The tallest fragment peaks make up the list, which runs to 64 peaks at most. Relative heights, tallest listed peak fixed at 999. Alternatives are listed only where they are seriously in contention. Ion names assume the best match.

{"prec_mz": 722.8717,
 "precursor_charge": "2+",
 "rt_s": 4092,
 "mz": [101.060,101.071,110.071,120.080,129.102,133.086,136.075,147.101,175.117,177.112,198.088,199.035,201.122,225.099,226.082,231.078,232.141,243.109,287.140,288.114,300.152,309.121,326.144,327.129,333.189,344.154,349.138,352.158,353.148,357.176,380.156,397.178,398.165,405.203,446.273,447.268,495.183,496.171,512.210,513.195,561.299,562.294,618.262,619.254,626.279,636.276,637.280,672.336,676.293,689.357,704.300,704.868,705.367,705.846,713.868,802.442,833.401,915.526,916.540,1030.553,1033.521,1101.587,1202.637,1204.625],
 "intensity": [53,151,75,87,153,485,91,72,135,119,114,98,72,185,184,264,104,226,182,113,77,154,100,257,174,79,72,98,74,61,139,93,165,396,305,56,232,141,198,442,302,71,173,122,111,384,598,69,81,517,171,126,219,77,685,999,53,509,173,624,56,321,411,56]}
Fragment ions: 175.117 (y1 +R) | 232.141 (y2 +G) | 333.189 (y3 +T) | 446.273 (y4 +L) | 561.299 (y5 +N[Deamidated]) | 689.357 (y6 +Q) | 802.442 (y7 +L) | 915.526 (y8 +I) | 1030.553 (y9 +D) | 1101.587 (y10 +A) | 1202.637 (y11 +T) | 243.109 (b2 +QN) | 344.154 (b3 +T) | 672.336 (y6-NH3) | 225.099 (b2-H2O) | 226.082 (b2-NH3) | 326.144 (b3-H2O) | 327.129 (b3-NH3) | 398.165 (b4-NH3) | 512.210 (b5-H2O) | 513.195 (b5-NH3) | 626.279 (b6-NH3) | 101.071 (a1) | 713.868 (parent-H2O 2+) | 357.176 (int. LQN[Deamidated])
Plausible peptides:
* QNTADILQN[Deamidated]LTGR: 99%
PTMs: deamidation on N9
Chemical formula: C59H101N19O23
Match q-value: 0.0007
Protein: P-type phospholipid transporter (Abca1, G3GTZ6)
Location: 1491-1503

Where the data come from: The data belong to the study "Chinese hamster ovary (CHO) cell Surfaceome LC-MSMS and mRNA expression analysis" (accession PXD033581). Sample origin: Cricetulus griseus. Recorded for this sample: strain: CHO cells; material: cells; extract: cell surface capture N-glycopeptides (biotin hydrazide, streptavidin, PNGaseF release). Digestion: trypsin. The instrument was Q Exactive HF-X.